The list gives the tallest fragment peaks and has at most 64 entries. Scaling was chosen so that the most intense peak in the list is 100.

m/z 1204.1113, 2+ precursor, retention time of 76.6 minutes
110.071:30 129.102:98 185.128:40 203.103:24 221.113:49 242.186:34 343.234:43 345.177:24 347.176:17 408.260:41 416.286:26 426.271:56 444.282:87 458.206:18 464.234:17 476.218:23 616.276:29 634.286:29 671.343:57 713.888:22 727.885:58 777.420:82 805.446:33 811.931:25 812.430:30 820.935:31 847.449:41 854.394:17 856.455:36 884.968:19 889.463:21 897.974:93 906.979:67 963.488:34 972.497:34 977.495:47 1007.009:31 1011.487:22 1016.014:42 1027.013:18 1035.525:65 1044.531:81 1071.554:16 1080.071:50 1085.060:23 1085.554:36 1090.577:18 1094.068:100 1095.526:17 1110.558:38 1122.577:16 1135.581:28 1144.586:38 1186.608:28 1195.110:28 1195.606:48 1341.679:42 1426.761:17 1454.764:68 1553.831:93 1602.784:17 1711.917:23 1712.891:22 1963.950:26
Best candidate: KLTTPTYGDLNHLVSATMSGVTT
Certainty: 99%
Mods: none | Elemental formula: C104H171N27O36S | Bond coverage: 17 of 22 | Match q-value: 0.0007 | Measured neutral mass: 2406.208 Da
Matched peaks:
| m/z | ion |
|---|---|
| 1094.068 | b21++ |
| 897.974 | b17-H2O++ |
| 1553.831 | b14 |
| 444.282 | b4 |
| 777.420 | b14++ |
| 1044.531 | b20++ |
| 1454.764 | b13 |
| 906.979 | b17++ |
| 1035.525 | b20-H2O++ |
| 727.885 | b13++ |
| 671.343 | b12++ |
| 426.271 | b4-H2O |
| 221.113 | y2 |
| 1195.606 | precursor-NH3++ |
| 977.495 | b9 |
| 343.234 | b3 |
| 1016.014 | b19++ |
| 1341.679 | b12 |
| 847.449 | b16-H2O++ |
| 1144.586 | b22++ |
| 1085.554 | b21-NH3++ |
| 856.455 | b16++ |
| 242.186 | b2 |
| 972.497 | b18++ |
| 963.488 | b18-H2O++ |
| 805.446 | b7 |
| 1007.009 | b19-H2O++ |
| 820.935 | b15++ |
| 812.430 | b15-NH3++ |
| 110.071 | immonium H |
| 1186.608 | b11-H2O |
| 1135.581 | b22-H2O++ |
| 1195.110 | precursor-H2O++ |
| 1963.950 | y19 |
| 416.286 | a4 |
| 811.931 | b15-H2O++ |
| 345.177 | internal SGVT |
| 203.103 | y2-H2O |
| 1711.917 | b16 |
| 1085.060 | b21-H2O++ |
| 1090.577 | b10 |
| 854.394 | y9 |
| 1426.761 | a13 |
| 1602.784 | y16 |
| 464.234 | y5 |

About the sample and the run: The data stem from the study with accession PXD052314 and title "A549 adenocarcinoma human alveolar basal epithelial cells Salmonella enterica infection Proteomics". Species listed for the study: Escherichia coli and Homo sapiens. Sample details: strain: A549; material: cells. Proteolytic digestion was not part of the sample preparation. For these measurements the instrument was Orbitrap Exploris 480 and fragmentation was done by HCD.